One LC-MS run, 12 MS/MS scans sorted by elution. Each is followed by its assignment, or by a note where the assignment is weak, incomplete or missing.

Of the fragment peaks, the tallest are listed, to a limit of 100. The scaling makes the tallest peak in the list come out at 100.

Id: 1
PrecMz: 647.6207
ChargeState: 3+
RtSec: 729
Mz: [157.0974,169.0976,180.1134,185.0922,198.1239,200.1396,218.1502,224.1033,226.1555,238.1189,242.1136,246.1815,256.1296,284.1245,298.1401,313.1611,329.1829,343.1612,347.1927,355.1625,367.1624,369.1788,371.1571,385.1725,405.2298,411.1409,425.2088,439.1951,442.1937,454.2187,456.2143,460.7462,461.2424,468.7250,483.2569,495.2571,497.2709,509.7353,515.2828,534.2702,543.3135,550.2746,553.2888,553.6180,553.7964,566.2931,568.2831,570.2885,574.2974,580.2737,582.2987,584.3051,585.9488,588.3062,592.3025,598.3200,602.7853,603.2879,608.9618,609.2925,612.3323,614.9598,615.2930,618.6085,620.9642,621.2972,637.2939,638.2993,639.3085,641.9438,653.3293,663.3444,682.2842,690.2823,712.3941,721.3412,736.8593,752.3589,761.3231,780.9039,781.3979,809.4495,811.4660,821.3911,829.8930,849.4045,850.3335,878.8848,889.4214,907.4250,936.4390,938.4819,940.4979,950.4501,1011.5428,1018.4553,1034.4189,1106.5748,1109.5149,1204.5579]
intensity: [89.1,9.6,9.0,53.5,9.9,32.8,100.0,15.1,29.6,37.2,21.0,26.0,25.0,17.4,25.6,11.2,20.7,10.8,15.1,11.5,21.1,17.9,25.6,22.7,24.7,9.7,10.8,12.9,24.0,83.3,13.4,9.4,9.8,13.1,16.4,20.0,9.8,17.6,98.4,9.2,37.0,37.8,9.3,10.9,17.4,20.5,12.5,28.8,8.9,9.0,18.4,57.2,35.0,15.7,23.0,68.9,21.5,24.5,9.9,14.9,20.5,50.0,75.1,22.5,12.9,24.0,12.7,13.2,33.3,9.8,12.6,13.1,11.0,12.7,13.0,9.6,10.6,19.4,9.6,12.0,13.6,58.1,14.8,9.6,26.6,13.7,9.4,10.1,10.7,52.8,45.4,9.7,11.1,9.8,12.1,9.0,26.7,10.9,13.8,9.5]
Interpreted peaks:
mz,ion
218.15,y2
347.19,y3
515.28,y5
682.28,y6
907.43,y8
454.22,y8^2+
1204.56,y11
602.79,y11^2+
878.88,y16^2+
618.61,y17^3+
185.09,b2
242.11,b3
371.16,b4
442.19,b5
570.29,b6
1034.42,b10
200.14,y2-H2O
329.18,y3-H2O
497.27,y5-H2O
584.31,y6-H3PO4
712.39,y7-H3PO4
809.45,y8-H3PO4
889.42,y8-H2O
405.23,y8-H3PO4^2+
1018.46,y9-H2O
509.74,y9-H2O^2+
1106.57,y11-H3PO4
553.80,y11-H3PO4^2+
637.29,y12-H3PO4^2+
736.86,y14-H3PO4^2+
829.89,y16-H3PO4^2+
224.10,b3-H2O
639.31,b7-H3PO4
936.44,b10-H3PO4
468.73,b10-H3PO4^2+
157.10,a2
343.16,a4
614.96,parent-H3PO4^3+
641.94,parent-NH3^3+
169.10,internal-PA
226.16,internal-PK
284.12,internal-PGE
298.14,internal-PAE
355.16,internal-PGEA
369.18,internal-PAEA
483.26,internal-PGEAK
690.28,internal-PAEPKS(ph)
603.29,y11^2+ iso1
615.29,parent-H3PO4^3+ iso1
Candidate: SPGEAKS(ph)PAEPKS(ph)PAEAK, probability 99%
Molecular formula: C76H127N21O34P2 | Calculated monoisotopic mass: 1939.8330 Da | Error: +3.8 ppm | Cleavages seen: 12 of 17 | Source protein: Neurofilament heavy polypeptide (Nefh, P19246)

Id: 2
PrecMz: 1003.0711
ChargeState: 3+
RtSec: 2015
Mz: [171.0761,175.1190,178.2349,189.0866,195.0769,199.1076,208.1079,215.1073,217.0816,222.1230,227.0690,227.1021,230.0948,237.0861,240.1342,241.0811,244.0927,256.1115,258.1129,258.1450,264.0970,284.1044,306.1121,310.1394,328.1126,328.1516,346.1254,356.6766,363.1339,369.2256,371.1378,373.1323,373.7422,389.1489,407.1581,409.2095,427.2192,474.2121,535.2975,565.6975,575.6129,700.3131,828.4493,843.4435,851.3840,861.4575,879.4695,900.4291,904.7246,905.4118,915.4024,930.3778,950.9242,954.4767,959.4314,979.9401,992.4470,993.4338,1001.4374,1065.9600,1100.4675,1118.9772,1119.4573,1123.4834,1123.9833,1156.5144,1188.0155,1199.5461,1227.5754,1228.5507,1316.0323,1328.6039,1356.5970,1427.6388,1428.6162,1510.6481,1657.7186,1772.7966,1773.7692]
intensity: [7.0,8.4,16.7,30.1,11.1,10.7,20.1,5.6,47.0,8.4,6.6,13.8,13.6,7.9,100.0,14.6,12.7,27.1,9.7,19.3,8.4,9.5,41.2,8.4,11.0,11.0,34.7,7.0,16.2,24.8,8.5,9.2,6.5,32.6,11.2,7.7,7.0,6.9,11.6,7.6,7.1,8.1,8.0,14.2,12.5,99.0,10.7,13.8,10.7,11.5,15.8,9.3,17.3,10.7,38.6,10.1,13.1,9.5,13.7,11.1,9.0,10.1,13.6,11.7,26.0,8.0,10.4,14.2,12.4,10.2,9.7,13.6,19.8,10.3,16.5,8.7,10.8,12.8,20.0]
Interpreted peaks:
mz,ion
237.09,y2
217.08,b2
346.13,b3
474.21,b4
700.31,b6
900.43,b8
915.40,b16^2+
950.92,b17^2+
1001.44,b18^2+
1065.96,b19^2+
1123.48,b20^2+
306.11,y3-H3PO4
407.16,y4-H3PO4
328.11,b3-H2O
992.45,b18-H2O^2+
189.09,a2
310.14,internal-PET-H2O
328.15,internal-PET
373.13,internal-EDQ
427.22,internal-PETV
1123.98,b20^2+ iso1
Candidate: SEEKPETVEEEDRAAEATEDQETS(ph)MS, probability 90%; SEEKPETVEEEDRAAEATEDQET(ph)SMS, probability 10%
These differ only in where the modification sits.
Molecular formula: C115H184N31O59PS | Calculated monoisotopic mass: 3006.1809 Da | Error: +3.5 ppm | Cleavages seen: 11 of 25 | Source protein: Caytaxin (Atcay, Q8BHE3)

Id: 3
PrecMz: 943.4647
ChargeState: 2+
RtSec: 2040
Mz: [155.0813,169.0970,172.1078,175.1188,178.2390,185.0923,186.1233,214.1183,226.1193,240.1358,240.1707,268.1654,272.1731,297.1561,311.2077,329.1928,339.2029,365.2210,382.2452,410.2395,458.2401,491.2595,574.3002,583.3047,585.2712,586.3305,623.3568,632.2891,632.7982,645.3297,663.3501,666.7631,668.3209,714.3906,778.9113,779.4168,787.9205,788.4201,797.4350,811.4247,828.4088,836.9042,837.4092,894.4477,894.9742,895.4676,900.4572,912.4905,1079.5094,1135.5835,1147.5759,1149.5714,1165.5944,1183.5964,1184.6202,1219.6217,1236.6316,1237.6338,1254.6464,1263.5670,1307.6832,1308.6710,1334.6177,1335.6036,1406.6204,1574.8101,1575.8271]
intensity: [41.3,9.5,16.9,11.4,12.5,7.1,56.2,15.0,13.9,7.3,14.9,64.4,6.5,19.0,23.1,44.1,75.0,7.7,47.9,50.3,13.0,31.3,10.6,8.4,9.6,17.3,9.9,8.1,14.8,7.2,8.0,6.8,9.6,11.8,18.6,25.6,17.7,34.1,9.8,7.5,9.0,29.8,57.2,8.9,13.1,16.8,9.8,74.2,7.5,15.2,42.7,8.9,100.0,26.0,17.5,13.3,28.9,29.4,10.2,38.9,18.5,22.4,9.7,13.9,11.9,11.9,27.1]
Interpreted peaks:
mz,ion
175.12,y1
272.17,y2
329.19,y3
458.24,y4
586.33,y5
714.39,y6
912.49,y8
1263.57,y11
632.29,y11^2+
1334.62,y12
836.90,y16^2+
214.12,b2
623.36,b7
797.44,y7-H2O
895.47,y8-NH3
491.26,y9-H3PO4^2+
1165.59,y11-H3PO4
583.30,y11-H3PO4^2+
1236.63,y12-H3PO4
1307.68,y13-H3PO4
1574.81,y16-H3PO4
787.92,y16-H3PO4^2+
186.12,a2
155.08,internal-PG
169.10,internal-AP
185.09,internal-PS
240.14,internal-AAP
268.17,internal-PGL
339.20,internal-PGLA
410.24,internal-PGLAA
837.41,y16^2+ iso1
1237.63,y12-H3PO4 iso1
Candidate: NVPGLAAPSS(ph)PTQKEGPR, probability 98%
Molecular formula: C77H129N24O29P | Calculated monoisotopic mass: 1884.9095 Da | Error: +2.8 ppm | Cleavages seen: 10 of 17 | Source protein: Serine/threonine-protein phosphatase 6 regulatory subunit 2 (Ppp6r2, Q8R3Q2)

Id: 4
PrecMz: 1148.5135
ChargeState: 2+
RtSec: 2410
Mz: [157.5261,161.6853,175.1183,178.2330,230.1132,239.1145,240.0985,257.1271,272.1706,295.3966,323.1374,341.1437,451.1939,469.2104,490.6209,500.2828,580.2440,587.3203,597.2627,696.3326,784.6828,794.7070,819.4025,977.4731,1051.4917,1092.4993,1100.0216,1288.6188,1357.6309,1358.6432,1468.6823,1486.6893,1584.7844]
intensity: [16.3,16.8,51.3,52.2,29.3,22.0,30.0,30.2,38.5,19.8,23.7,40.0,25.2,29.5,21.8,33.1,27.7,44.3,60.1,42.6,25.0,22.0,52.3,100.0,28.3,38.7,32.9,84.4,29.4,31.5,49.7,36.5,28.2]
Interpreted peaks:
mz,ion
175.12,y1
500.28,y4
587.32,y5
819.40,y7
977.47,y9
1092.50,y10
1288.62,y12
257.13,b2
1357.63,y13-H3PO4
239.11,b2-H2O
240.10,b2-NH3
341.14,b3-NH3
597.26,b5-NH3
696.33,b6-NH3
230.11,internal-QT
1358.64,y13-H3PO4 iso1
Candidate: QQTQQVQS(ph)PVDSATMSPVER, probability 90%
Molecular formula: C90H151N28O38PS | Calculated monoisotopic mass: 2295.0202 Da | Error: -3.4 ppm | Cleavages seen: 8 of 19 | Source protein: RAS protein activator like 2 (Rasal2, E9PW37)

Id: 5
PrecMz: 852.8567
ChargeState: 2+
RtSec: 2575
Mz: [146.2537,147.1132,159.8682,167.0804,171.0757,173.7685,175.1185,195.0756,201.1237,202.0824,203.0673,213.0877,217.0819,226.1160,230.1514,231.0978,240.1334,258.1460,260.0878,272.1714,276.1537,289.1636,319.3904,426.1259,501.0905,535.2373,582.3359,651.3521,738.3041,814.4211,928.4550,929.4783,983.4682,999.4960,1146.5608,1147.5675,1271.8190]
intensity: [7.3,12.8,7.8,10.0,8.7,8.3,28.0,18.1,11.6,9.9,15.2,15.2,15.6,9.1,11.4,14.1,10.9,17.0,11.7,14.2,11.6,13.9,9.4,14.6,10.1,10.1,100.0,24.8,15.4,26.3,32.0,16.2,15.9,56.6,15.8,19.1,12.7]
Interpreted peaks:
mz,ion
175.12,y1
289.16,y2
582.34,y5
203.07,b2
260.09,b3
651.35,y6-H3PO4
814.42,y7-H3PO4
928.46,y8-H3PO4
999.50,y9-H3PO4
1146.56,y10-H3PO4
202.08,internal-SN
1147.57,y10-H3PO4 iso1
Candidate: SDGSNFANYS(ph)PPVNR, probability 98%
Molecular formula: C69H102N21O28P | Calculated monoisotopic mass: 1703.6941 Da | Error: +2.8 ppm | Cleavages seen: 5 of 14 | Source protein: AMSH-like protease (Stambpl1, Q76N33)

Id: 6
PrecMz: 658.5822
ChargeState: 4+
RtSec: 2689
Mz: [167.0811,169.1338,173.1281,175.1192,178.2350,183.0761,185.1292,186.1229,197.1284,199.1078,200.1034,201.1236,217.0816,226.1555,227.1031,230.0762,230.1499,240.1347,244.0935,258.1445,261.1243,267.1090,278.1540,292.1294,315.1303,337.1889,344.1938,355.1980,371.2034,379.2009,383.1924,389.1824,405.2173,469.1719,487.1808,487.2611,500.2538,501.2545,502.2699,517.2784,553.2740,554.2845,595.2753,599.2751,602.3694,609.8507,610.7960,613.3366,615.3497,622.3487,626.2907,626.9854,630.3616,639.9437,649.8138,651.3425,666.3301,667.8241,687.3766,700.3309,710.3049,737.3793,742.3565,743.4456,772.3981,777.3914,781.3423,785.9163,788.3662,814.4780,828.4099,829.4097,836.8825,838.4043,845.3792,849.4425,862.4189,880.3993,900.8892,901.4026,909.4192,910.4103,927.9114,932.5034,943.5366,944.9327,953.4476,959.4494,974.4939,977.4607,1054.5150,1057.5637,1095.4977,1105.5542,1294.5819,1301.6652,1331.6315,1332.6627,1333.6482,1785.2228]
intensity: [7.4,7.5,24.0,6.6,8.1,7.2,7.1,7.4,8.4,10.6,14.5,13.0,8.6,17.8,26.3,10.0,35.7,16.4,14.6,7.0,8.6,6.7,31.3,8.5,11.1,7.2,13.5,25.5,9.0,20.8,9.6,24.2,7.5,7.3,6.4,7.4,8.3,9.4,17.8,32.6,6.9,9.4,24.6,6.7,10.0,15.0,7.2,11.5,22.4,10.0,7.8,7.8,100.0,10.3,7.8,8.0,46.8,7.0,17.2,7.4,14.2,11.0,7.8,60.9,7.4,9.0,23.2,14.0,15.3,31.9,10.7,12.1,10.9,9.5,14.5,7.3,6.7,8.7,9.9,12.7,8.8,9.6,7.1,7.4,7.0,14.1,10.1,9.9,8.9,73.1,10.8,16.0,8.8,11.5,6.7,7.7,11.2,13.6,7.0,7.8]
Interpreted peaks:
mz,ion
278.15,y2
379.20,y3
595.28,y5
710.30,y6
781.34,y7
880.40,y8
977.46,y9
1105.55,y10
553.27,y10^2+
1331.63,y12
666.33,y12^2+
845.38,y15^2+
909.42,y16^2+
944.93,y17^2+
226.16,b2
517.28,b4
630.36,b5
743.45,b6
814.48,b7
1057.56,b9
261.12,y2-NH3
959.45,y9-H2O
836.88,y15-NH3^2+
900.89,y16-NH3^2+
371.20,b3-H2O
500.25,b4-NH3
613.34,b5-NH3
602.37,a5
169.13,internal-PV-CO
185.13,internal-IA
197.13,internal-PV
199.11,internal-EP-CO
200.10,internal-AQ
217.08,internal-SE
227.10,internal-EP
230.08,internal-DN
230.15,internal-TK
240.13,internal-EK-H2O
244.09,internal-QD
258.14,internal-EK
292.13,internal-YQ
315.13,internal-AQD
337.19,internal-PEK-H2O
355.20,internal-PEK
383.19,internal-PVAD
389.18,internal-PYQ
487.18,internal-QDNE
502.27,internal-PYQL
615.35,internal-PYQLI
Candidate: KPYQLIAQDNEPEKPVADSETKM, probability 99%
Molecular formula: C114H183N29O40S | Calculated monoisotopic mass: 2630.2898 Da | Error: +3.8 ppm | Cleavages seen: 16 of 22 | Source protein: Excitatory amino acid transporter 1 (Slc1a3, P56564)

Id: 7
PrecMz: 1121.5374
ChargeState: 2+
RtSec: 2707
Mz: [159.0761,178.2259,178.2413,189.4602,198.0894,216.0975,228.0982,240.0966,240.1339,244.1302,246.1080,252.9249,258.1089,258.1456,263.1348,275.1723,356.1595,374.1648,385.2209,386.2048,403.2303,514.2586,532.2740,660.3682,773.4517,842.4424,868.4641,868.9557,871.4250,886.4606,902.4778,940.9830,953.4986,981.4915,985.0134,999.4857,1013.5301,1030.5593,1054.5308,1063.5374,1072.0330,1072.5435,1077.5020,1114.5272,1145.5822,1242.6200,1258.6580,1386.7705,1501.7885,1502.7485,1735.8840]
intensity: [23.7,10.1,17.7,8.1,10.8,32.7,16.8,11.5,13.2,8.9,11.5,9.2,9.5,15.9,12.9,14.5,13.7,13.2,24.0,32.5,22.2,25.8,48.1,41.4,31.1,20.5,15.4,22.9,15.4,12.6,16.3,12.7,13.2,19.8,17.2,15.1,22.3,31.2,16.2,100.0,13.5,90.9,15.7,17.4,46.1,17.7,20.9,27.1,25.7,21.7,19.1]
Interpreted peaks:
mz,ion
275.17,y2
403.23,y3
532.27,y4
660.37,y5
773.45,y6
1030.56,y8
1145.58,y9
1258.66,y10
1386.77,y11
1501.79,y12
159.08,b2
246.11,b3
374.16,b4
258.15,y2-NH3
385.22,y3-H2O
386.20,y3-NH3
514.26,y4-H2O
1013.53,y8-NH3
842.44,y14-H3PO4^2+
228.10,b3-H2O
356.16,b4-H2O
1114.53,b11-H3PO4
871.43,b16-H3PO4^2+
999.49,b18-H3PO4^2+
1072.54,parent-H3PO4^2+
198.09,internal-SQ-H2O
216.10,internal-SQ
240.10,internal-QE-H2O
244.13,internal-DK
258.11,internal-QE
Candidate: SASQSS(ph)LDKLDQELKEQQK, probability 65%; SASQS(ph)SLDKLDQELKEQQK, probability 30%
These differ only in where the modification sits.
Source protein: C-Jun-amino-terminal kinase-interacting protein 4 (Spag9, Q58A65)

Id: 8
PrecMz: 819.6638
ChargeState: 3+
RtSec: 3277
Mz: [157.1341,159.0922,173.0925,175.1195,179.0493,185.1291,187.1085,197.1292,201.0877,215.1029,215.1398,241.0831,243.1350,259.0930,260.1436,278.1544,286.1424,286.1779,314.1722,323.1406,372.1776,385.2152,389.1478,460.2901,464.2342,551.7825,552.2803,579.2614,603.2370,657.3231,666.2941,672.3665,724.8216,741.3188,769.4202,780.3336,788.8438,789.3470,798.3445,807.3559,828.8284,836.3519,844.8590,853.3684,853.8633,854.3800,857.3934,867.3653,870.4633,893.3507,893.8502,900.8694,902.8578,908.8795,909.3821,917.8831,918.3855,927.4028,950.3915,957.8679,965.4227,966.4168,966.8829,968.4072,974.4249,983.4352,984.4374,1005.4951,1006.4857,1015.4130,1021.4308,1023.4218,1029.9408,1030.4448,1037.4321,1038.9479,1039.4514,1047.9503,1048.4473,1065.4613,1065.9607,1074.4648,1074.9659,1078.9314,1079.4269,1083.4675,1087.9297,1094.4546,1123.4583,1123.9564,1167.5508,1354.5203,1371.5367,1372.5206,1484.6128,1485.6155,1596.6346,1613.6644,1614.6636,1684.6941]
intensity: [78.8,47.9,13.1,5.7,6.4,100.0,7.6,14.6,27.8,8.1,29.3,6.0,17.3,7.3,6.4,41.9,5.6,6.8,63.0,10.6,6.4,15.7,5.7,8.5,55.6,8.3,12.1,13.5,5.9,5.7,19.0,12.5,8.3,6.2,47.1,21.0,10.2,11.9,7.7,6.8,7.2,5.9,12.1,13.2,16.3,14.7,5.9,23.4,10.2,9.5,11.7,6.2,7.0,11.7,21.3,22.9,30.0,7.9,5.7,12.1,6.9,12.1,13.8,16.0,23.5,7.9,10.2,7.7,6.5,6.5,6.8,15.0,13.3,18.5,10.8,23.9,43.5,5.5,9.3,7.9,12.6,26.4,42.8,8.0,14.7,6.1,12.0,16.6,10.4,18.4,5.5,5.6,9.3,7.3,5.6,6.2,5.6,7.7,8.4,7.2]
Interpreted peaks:
mz,ion
278.15,y2
464.23,y3
579.26,y4
666.29,y5
780.33,y6
867.37,y7
185.13,b2
314.17,b3
260.14,y2-H2O
1037.43,y9-H3PO4
1094.45,y10-H3PO4
966.88,y16-H3PO4^2+
1023.42,y17-H3PO4^2+
1123.46,y19-H3PO4^2+
157.13,a2
286.18,a3
372.18,internal-ELE
389.15,internal-SDW
159.09,imm W
1123.96,y19-H3PO4^2+ iso1
Candidate: IAELEEERS(ph)QGS(ph)TSNSDWMK, probability 90%; IAELEEERS(ph)QGST(ph)SNSDWMK, probability 5%
These differ only in where the modification sits.
Molecular formula: C94H151N27O44P2S | Calculated monoisotopic mass: 2455.9604 Da | Error: +3.7 ppm | Cleavages seen: 8 of 19 | Source protein: Microtubule-associated protein 1B (Map1b, P14873)

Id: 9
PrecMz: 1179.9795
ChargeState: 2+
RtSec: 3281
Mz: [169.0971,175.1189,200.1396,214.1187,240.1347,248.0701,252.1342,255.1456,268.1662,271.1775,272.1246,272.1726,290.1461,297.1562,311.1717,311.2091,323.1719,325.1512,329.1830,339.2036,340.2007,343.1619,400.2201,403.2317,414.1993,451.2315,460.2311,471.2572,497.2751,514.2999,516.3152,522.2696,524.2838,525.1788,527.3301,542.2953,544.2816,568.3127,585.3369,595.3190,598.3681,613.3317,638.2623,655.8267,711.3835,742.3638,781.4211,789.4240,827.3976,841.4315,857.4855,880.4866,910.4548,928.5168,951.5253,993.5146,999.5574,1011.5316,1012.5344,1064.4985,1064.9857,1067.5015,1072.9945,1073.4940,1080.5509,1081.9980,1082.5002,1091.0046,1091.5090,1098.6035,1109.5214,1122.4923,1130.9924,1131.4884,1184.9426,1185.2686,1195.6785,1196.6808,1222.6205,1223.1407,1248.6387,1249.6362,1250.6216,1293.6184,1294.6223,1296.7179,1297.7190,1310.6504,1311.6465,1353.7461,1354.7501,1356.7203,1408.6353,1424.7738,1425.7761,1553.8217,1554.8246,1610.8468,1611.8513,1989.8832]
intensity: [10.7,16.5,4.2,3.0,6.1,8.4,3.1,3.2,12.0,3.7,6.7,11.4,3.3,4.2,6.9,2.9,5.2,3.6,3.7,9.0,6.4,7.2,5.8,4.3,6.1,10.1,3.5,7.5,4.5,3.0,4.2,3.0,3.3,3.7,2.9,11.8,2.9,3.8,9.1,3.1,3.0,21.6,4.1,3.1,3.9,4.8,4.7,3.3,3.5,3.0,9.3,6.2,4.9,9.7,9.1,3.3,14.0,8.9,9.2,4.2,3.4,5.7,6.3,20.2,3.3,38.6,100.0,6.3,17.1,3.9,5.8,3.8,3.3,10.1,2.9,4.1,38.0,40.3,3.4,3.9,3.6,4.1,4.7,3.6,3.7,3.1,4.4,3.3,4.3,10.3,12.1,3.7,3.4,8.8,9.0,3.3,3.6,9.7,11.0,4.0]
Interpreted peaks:
mz,ion
175.12,y1
290.15,y2
403.23,y3
516.32,y4
248.07,b2
525.18,b4
638.26,b5
585.34,y5-H3PO4
1109.52,y10-H3PO4
1408.64,y13-H3PO4
1130.99,parent-H3PO4^2+
Candidate: SC(cam)YNLTNPSDS(ph)GRGSS(ph)LLDR, probability 30%; SC(cam)YNLTNPSDSGRGS(ph)S(ph)LLDR, probability 25%; SC(cam)YNLTNPS(ph)DSGRGSS(ph)LLDR, probability 20%
These differ only in where the modification sits.

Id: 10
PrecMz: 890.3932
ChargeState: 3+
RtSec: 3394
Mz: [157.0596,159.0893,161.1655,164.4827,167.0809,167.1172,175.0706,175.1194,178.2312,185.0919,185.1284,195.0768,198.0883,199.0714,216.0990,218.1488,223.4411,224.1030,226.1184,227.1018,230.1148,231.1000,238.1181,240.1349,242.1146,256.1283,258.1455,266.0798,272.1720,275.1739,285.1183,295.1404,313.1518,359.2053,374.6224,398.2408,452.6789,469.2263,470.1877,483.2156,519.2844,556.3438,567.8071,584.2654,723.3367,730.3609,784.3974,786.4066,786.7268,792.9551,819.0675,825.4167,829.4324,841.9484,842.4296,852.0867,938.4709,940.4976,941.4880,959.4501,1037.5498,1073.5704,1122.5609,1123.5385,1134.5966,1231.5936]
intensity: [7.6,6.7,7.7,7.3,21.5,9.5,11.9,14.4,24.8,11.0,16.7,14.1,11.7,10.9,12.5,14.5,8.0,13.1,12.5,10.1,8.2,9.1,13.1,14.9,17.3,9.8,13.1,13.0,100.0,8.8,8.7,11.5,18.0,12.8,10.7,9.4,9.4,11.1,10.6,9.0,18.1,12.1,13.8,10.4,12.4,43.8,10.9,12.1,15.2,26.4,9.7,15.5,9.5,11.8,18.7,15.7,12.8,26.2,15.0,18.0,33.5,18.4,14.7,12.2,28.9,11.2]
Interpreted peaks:
mz,ion
730.36,y6
940.50,y8
1037.55,y9
519.28,y9^2+
1134.60,y10
567.81,y10^2+
175.07,b2
258.15,y2-H2O
157.06,b2-H2O
285.12,b3-H2O
959.45,b9-NH3
Candidate: SSQSLEEKSQS(ph)PS(ph)PPPLPEDLEK, probability 25%; SSQSLEEKS(ph)QS(ph)PSPPPLPEDLEK, probability 10%; SSQS(ph)LEEKSQS(ph)PSPPPLPEDLEK, probability 10%
These differ only in where the modification sits.

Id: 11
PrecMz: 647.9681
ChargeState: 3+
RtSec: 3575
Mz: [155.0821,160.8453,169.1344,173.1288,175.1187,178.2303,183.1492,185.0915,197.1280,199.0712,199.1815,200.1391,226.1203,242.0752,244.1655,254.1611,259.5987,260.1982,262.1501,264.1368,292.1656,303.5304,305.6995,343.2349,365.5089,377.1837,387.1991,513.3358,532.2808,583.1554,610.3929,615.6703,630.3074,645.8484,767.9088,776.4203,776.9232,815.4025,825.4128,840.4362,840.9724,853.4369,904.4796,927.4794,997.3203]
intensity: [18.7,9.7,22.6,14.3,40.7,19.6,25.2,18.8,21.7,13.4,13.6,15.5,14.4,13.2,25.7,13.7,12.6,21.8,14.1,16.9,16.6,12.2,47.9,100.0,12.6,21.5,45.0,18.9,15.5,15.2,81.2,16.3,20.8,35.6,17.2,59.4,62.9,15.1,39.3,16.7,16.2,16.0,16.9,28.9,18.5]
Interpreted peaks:
mz,ion
343.23,y3
513.34,y5
610.39,y6
305.70,y6^2+
927.48,y9
200.14,b2
Candidate: AKFS(ph)IGSDEDDSPGLPVK, probability 55%; AKFSIGS(ph)DEDDSPGLPVK, probability 30%
These differ only in where the modification sits.
Source protein: Anion exchange protein 3 (Slc4a3, P16283)

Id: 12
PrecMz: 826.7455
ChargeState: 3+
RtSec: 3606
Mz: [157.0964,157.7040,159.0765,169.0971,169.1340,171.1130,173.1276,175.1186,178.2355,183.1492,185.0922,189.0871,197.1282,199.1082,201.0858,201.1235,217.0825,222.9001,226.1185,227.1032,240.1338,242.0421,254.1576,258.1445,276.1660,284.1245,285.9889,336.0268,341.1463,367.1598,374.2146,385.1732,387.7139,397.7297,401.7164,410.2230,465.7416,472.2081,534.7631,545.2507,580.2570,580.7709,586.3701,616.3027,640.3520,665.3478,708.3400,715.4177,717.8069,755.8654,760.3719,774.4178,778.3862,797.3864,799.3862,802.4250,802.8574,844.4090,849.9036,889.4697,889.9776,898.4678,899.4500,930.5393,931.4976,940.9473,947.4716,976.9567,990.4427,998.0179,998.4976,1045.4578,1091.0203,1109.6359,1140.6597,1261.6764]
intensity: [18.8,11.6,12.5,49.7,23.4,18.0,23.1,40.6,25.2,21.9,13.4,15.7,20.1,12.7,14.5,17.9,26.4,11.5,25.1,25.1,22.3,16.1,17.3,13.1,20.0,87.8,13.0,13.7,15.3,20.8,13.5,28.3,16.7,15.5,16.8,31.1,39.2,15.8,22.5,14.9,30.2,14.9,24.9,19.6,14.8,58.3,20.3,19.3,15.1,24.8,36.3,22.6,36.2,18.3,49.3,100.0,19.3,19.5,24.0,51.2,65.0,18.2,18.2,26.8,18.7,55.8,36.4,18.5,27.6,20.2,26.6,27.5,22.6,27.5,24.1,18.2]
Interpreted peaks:
mz,ion
175.12,y1
374.21,y3
586.37,y5
715.42,y6
930.54,y8
1140.66,y10
947.47,y17^2+
1091.02,y20^2+
201.12,b2
797.39,y14-NH3^2+
898.47,y17-H3PO4^2+
173.13,a2
Candidate: ISPADTPVSESSS(ph)PLKSEVLAQR, probability 55%; ISPADTPVSESS(ph)SPLKSEVLAQR, probability 15%; ISPADTPVSES(ph)SSPLKSEVLAQR, probability 10%; ISPADTPVS(ph)ESSSPLKSEVLAQR, probability 5%
These differ only in where the modification sits.
Source protein: T-box brain protein 1 (Tbr1, Q64336)

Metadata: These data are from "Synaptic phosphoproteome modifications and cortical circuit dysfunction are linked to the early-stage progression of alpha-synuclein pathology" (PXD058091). The sample is from Mus musculus. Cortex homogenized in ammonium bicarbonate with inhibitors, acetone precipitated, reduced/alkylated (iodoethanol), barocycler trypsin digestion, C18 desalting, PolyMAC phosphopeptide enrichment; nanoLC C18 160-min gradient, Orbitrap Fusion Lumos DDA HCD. Conditions of this sample: strain: C57; material: sensorimotor cortex homogenate; treatment: monomeric alpha-synuclein (control); time: 3 months post-injection; extract: phosphopeptide enrichment (PolyMAC). The digest was prepared with trypsin. Setup: Orbitrap Fusion Lumos, HCD.